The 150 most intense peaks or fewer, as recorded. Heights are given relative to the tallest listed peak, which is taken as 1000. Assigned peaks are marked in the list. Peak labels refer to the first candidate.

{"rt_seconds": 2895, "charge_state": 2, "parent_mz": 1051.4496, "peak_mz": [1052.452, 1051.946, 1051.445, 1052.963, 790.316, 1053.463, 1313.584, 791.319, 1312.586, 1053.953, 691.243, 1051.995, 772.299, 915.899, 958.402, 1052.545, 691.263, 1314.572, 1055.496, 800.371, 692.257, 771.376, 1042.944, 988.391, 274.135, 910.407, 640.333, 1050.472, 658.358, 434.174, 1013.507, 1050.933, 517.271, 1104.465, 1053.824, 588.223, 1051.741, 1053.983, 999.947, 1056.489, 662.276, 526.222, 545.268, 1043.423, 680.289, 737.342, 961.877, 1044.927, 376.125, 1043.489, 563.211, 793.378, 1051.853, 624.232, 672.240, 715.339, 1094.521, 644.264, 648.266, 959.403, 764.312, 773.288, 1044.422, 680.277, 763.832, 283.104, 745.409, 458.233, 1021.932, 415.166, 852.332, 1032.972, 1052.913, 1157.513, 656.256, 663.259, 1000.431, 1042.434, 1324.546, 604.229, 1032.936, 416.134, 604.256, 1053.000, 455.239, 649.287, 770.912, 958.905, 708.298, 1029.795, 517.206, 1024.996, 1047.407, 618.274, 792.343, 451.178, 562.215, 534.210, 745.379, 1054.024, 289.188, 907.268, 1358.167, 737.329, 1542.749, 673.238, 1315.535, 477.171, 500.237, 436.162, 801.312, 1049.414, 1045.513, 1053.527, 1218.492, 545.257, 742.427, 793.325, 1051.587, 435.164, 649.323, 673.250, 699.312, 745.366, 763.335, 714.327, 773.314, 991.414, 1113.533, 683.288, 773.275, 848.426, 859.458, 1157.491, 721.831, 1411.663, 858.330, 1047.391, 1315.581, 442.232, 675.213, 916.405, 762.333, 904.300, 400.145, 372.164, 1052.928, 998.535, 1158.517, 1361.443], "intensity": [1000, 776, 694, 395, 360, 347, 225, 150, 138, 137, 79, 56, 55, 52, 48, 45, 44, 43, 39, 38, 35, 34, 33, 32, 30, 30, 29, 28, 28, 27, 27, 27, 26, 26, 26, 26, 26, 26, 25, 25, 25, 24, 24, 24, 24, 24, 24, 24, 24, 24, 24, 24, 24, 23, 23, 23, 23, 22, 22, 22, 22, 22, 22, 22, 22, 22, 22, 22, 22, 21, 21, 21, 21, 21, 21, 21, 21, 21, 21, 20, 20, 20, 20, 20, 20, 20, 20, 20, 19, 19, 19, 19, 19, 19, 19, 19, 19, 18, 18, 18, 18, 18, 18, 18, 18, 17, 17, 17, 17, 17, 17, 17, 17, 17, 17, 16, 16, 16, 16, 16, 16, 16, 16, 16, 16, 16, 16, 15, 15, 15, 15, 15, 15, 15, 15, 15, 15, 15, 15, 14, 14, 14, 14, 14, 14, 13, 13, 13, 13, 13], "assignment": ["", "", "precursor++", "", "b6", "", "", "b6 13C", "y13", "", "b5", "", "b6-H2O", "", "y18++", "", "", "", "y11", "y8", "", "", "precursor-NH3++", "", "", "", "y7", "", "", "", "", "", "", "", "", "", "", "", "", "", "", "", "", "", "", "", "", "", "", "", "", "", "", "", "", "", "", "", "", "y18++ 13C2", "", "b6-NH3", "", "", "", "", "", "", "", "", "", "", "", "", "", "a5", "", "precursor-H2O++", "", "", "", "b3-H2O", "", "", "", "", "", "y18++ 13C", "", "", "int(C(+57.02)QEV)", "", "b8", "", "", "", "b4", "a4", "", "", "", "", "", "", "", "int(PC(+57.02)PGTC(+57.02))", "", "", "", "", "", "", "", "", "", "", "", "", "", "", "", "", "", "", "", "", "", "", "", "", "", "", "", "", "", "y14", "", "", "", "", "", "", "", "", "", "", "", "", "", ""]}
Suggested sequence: WSC(+57.02)QEVPC(+57.02)PGTC(+57.02)SVLGGAH - more likely than not, 80%
Precursor neutral mass: 2100.885 Da

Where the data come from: Material from Homo sapiens was analysed. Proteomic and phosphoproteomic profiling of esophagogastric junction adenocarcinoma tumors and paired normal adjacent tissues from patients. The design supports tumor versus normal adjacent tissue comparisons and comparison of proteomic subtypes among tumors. Sample conditions: material: esophagogastric junction tissue. The digest was prepared with trypsin. Mass spectrometer: autoflex.